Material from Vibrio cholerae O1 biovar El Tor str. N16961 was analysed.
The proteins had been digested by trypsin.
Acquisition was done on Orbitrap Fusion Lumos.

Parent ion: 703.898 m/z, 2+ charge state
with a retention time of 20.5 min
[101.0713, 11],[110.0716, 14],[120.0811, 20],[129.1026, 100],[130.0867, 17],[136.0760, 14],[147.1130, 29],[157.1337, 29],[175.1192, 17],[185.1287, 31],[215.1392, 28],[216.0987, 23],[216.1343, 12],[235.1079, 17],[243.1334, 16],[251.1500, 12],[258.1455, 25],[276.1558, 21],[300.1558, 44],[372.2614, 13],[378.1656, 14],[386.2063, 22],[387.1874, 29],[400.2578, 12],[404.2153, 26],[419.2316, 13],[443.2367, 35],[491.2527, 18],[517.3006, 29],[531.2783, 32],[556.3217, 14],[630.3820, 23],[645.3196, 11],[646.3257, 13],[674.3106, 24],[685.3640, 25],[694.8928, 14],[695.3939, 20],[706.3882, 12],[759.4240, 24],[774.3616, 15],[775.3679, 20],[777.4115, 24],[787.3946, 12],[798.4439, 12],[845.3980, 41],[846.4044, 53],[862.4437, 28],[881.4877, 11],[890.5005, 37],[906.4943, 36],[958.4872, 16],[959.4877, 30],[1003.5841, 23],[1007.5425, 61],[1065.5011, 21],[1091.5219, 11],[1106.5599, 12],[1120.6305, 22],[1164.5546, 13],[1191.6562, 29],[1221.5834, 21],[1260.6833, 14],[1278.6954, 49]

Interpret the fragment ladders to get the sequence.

Since the precursor at m/z 703.898 has charge 2+, its neutral mass is 1405.781 Da.

y ions in order from the C-terminus, measured from water plus a proton (19.018):
y1 147.1130: +128.0952 = K
y2 276.1558: +129.0428 = E
y3 404.2153: +128.0595 = Q
y4 517.3006: +113.0853 = L/I
y5 630.3820: +113.0814 = L/I
y6 759.4240: +129.0420 = E
y7 906.4943: +147.0703 = F
y8 1007.5425: +101.0482 = T
y9 1120.6305: +113.0880 = L/I
y10 1191.6562: +71.0257 = A
y11 1278.6954: +87.0392 = S
From the final y ion to the full peptide (MH+): 128.09 = K

The b series is read from the N-terminus and starts from a proton (1.007):
b2 216.1343: +215.1270 = a gap, perhaps K + S
b4 400.2578: +184.1235 = a gap, perhaps A + L/I
b 777.4115: +377.1537 = residues not identified by this step
b 890.5005: +113.0890 = L/I
b 1003.5841: +113.0836 = L/I
b 1260.6833: +257.0992 = a gap, perhaps A + W, or C(+57.02) + P, or E + Q
Difference between MH+ less water and the last b ion: 128.09 = K

So the match is KSALTFEIIQEK, and its mass works out to 1405.782 Da. Telling L from I takes more than these masses.

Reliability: high
Assigned peaks: 147.1130 y1 | 276.1558 y2 | 404.2153 y3 | 517.3006 y4 | 630.3820 y5 | 759.4240 y6 | 906.4943 y7 | 1007.5425 y8 | 1120.6305 y9 | 1191.6562 y10 | 1278.6954 y11 | 216.1343 b2 | 400.2578 b4 | 777.4115 b7 | 890.5005 b8 | 1003.5841 b9 | 1260.6833 b11 | 129.1026 y1-H2O | 130.0867 y1-NH3 | 258.1455 y2-H2O | 386.2063 y3-H2O | 387.1874 y3-NH3 | 372.2614 a4 | 694.8928 p-H2O++ | 215.1392 internal LT | 243.1334 internal EI | 378.1656 internal TFE | 491.2527 internal LTFE | 101.0713 imm Q | 120.0811 imm F | 695.3939 p-H2O++ 13C
Further peaks fit a co-eluting peptide: LADFLAENPSEAK, charge 2, m/z 702.85; its peaks: 185.1287 b2 | 300.1558 b3 | 531.2783 y5 | 645.3196 y6 | 774.3616 y7 | 845.3980 y8 | 958.4872 y9